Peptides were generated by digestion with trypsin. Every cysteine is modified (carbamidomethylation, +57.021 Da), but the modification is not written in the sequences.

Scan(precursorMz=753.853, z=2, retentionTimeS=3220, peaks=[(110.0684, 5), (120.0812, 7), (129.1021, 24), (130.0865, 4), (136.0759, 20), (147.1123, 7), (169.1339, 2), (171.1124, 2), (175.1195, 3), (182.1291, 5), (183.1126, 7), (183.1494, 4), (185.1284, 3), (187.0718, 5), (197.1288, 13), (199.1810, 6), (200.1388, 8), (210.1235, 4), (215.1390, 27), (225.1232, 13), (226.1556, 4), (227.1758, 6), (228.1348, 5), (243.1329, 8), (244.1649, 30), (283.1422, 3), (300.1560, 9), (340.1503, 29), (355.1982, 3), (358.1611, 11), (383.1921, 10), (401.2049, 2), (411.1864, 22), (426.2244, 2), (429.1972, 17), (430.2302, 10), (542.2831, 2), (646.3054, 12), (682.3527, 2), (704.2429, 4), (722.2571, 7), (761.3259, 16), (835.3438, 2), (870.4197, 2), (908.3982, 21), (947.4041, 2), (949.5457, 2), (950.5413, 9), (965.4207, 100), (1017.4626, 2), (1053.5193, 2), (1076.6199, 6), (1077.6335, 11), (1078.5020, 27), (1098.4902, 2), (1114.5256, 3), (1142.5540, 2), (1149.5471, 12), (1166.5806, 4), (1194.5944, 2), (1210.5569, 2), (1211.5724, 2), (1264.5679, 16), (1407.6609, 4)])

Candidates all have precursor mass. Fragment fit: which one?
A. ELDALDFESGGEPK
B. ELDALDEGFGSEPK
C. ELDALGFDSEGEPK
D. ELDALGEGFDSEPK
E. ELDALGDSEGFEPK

Chosen: C (ELDALGFDSEGEPK).

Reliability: 99%
Ions assigned: 147.1123: y1 | 244.1649: y2 | 430.2302: y4 | 646.3054: y6 | 761.3259: y7 | 908.3982: y8 | 965.4207: y9 | 1078.5020: y10 | 1149.5471: y11 | 1264.5679: y12 | 243.1329: b2 | 358.1611: b3 | 429.1972: b4 | 542.2831: b5 | 129.1021: y1-18 | 130.0865: y1-17 | 226.1556: y2-18 | 355.1982: y3-18 | 947.4041: y9-18 | 225.1232: b2-18 | 340.1503: b3-18 | 411.1864: b4-18 | 215.1390: a2 | 401.2049: a4 | 171.1124: int LG | 185.1284: int AL | 187.0718: int DA | 300.1560: int LDA | 120.0812: imm. F